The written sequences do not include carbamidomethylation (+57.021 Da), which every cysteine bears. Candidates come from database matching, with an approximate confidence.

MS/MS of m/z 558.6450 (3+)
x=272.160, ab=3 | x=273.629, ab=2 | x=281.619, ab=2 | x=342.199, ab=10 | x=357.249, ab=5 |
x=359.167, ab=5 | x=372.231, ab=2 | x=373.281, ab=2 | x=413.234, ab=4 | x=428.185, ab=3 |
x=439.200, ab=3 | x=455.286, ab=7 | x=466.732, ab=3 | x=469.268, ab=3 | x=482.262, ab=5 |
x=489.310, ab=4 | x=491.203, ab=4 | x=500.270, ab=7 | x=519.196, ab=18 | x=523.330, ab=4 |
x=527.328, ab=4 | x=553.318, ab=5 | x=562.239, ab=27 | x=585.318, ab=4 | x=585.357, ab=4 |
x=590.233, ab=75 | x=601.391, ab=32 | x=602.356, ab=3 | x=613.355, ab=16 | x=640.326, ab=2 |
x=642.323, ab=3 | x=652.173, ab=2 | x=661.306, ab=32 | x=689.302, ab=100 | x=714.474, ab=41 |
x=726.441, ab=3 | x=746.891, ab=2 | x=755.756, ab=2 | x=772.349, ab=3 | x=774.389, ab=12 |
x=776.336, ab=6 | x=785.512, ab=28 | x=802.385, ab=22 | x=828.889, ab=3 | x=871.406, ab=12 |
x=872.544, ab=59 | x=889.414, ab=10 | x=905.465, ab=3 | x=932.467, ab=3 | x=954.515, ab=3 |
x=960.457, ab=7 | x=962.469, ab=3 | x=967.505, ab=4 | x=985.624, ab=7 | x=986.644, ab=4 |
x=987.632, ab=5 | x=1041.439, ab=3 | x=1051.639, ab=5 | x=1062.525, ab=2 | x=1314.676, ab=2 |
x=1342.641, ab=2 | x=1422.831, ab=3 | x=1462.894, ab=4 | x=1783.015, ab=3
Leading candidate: SRDCAVLSAILDLIK 99%
Modifications: only the fixed ones; Elemental formula: C72H128N20O23S; Calculated mass: 1672.9182 Da; Precursor mass error: -3.0 ppm; Bond coverage: 9 of 14; Organism: Mus musculus; Observed mass: 1672.913 Da; Stretches of unproven order: S1-D3, L11-D12, L13-K15
Annotated peaks:
x=272.160, ab=3, label=internal LSA | x=273.629, ab=2, label=n/a | x=281.619, ab=2, label=n/a | x=342.199, ab=10, label=internal ILD | x=357.249, ab=5, label=n/a |
x=359.167, ab=5, label=b3 | x=372.231, ab=2, label=n/a | x=373.281, ab=2, label=y3 | x=413.234, ab=4, label=n/a | x=428.185, ab=3, label=n/a |
x=439.200, ab=3, label=n/a | x=455.286, ab=7, label=internal ILDL | x=466.732, ab=3, label=n/a | x=469.268, ab=3, label=n/a | x=482.262, ab=5, label=n/a |
x=489.310, ab=4, label=n/a | x=491.203, ab=4, label=a4 | x=500.270, ab=7, label=n/a | x=519.196, ab=18, label=b4 | x=523.330, ab=4, label=n/a |
x=527.328, ab=4, label=n/a | x=553.318, ab=5, label=n/a | x=562.239, ab=27, label=a5 | x=585.318, ab=4, label=n/a | x=585.357, ab=4, label=n/a |
x=590.233, ab=75, label=b5 | x=601.391, ab=32, label=y5 | x=602.356, ab=3, label=n/a | x=613.355, ab=16, label=n/a | x=640.326, ab=2, label=n/a |
x=642.323, ab=3, label=b12-H2O(2+) | x=652.173, ab=2, label=n/a | x=661.306, ab=32, label=a6 | x=689.302, ab=100, label=b6 | x=714.474, ab=41, label=y6 |
x=726.441, ab=3, label=n/a | x=746.891, ab=2, label=n/a | x=755.756, ab=2, label=n/a | x=772.349, ab=3, label=n/a | x=774.389, ab=12, label=a7 |
x=776.336, ab=6, label=n/a | x=785.512, ab=28, label=y7 | x=802.385, ab=22, label=b7 | x=828.889, ab=3, label=n/a | x=871.406, ab=12, label=b8-H2O |
x=872.544, ab=59, label=y8 | x=889.414, ab=10, label=b8 | x=905.465, ab=3, label=n/a | x=932.467, ab=3, label=n/a | x=954.515, ab=3, label=n/a |
x=960.457, ab=7, label=b9 | x=962.469, ab=3, label=n/a | x=967.505, ab=4, label=n/a | x=985.624, ab=7, label=y9 | x=986.644, ab=4, label=n/a |
x=987.632, ab=5, label=n/a | x=1041.439, ab=3, label=n/a | x=1051.639, ab=5, label=n/a | x=1062.525, ab=2, label=n/a | x=1314.676, ab=2, label=n/a |
x=1342.641, ab=2, label=n/a | x=1422.831, ab=3, label=n/a | x=1462.894, ab=4, label=n/a | x=1783.015, ab=3, label=n/a

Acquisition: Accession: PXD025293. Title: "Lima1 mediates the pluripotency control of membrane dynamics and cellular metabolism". Organism(s): Mus musculus. Conditions of this sample: treatment: proximity-dependent biotinylation of Lima1 interactors; extract: anti-biotin antibody enrichment of biotinylated peptides. Protein digestion was performed with trypsin. The measurements were made on timsTOF Pro. These are deconvoluted peaks, so an ion of higher charge, the precursor included, can appear at its 1+ m/z.